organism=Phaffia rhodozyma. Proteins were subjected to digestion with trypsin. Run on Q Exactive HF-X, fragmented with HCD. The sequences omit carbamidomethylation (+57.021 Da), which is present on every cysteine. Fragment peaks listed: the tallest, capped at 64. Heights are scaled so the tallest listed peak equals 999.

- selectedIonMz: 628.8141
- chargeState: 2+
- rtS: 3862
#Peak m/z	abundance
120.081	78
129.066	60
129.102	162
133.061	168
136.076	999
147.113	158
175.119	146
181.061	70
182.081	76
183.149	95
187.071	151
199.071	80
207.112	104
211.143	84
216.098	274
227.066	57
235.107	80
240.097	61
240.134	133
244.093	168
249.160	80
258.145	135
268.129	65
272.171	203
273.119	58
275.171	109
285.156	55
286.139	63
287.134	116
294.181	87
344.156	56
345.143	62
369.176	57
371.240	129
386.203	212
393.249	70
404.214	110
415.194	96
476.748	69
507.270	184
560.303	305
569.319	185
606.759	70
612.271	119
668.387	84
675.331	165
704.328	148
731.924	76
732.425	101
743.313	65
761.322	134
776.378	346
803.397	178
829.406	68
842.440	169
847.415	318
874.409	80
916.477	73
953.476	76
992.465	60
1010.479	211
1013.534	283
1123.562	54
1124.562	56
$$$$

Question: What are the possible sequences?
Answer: DQPLVNFHMR (confident)

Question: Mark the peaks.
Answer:
| m/z | ion |
|---|---|
| 120.081 | imm. F |
| 175.119 | y1 |
| 216.098 | a2 |
| 227.066 | b2-NH3 |
| 244.093 | b2 |
| 344.156 | y5-NH3 2+ |
| 507.270 | y8 2+ |
| 704.328 | y5 |
| 803.397 | y6 |
| 916.477 | y7 |
| 1013.534 | y8 |
| 1124.562 | y9-NH3 |

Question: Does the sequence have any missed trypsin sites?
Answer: The peptide contains none.

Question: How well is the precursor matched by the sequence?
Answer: The computed m/z is 628.8139; the error is therefore +0.4 ppm.

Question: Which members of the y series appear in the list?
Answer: y1, y5, y6, y7 and y8.